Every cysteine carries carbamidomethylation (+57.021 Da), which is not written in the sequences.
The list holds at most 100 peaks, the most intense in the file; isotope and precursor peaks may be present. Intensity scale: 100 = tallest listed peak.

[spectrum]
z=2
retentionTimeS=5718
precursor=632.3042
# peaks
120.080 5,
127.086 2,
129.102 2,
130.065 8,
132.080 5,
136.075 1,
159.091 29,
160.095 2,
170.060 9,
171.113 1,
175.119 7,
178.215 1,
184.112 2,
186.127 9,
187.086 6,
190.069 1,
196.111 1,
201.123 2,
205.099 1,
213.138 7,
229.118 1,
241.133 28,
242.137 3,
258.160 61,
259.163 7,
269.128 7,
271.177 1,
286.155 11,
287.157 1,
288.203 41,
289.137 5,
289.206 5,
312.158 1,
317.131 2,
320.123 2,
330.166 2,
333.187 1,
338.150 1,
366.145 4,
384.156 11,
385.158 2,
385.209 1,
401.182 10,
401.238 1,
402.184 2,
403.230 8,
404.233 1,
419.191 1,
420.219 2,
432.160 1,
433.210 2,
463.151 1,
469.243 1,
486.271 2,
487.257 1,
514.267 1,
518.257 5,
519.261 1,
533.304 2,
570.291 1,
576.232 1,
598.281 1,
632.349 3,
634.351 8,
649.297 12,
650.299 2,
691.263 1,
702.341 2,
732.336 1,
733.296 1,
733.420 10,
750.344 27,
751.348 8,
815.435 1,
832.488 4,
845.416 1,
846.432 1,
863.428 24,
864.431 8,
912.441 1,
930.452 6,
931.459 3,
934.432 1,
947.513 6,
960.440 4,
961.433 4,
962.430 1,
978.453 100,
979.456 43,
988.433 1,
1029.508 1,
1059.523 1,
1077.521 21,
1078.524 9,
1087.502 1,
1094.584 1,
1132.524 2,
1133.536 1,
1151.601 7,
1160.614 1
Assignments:
159.09 → immonium W
160.10 → immonium W iso1
175.12 → y1
201.12 → int(DL-CO)
229.12 → int(DL)
258.16 → a2
259.16 → a2 iso1
271.18 → y2-NH3
286.16 → b2
287.16 → b2 iso1
288.20 → y2
289.21 → y2 iso1
330.17 → int(DLT)
401.18 → b3
402.18 → b3 iso1
403.23 → y3
404.23 → y3 iso1
463.15 → int(TMDD)
486.27 → a4
514.27 → b4
518.26 → y4
519.26 → y4 iso1
649.30 → y5
650.30 → y5 iso1
732.34 → y6-H2O
750.34 → y6
751.35 → y6 iso1
845.42 → y7-H2O
863.43 → y7
864.43 → y7 iso1
960.44 → y8-H2O
961.43 → y8-NH3
962.43 → y8-NH3 iso1
978.45 → y8
979.46 → y8 iso1
1059.52 → y9-H2O
1077.52 → y9
1078.52 → y9 iso1
Top hit: WVDLTMDDIR [99%]
Elemental formula: C55H86N14O18S | Monoisotopic mass: 1262.5965 Da | Precursor mass error: -2.1 ppm | Share of listed intensity explained: 70% | Bonds covered: 9 of 9 | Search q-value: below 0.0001 | Organism: Homo sapiens | Neutral mass: 1262.594 Da
Another precursor seems to contribute: IGFDVVTLSGTR (2+, m/z 632.85): b2 171.11, y3 333.19, y4 420.22, b4 433.21, y5 533.30, y6 634.35, y7 733.42, y8 832.49, y9 947.51, y10 1094.58, y11 1151.60

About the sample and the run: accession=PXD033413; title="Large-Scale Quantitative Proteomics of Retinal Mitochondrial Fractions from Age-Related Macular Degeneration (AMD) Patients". Species sampled: Homo sapiens. Conditions of this sample: material: retinal pigment epithelium, organelle-enriched fraction; clinical group: no AMD (Minnesota Grading System stage 1). Cleavage enzyme: trypsin. The data come from Orbitrap Fusion Lumos.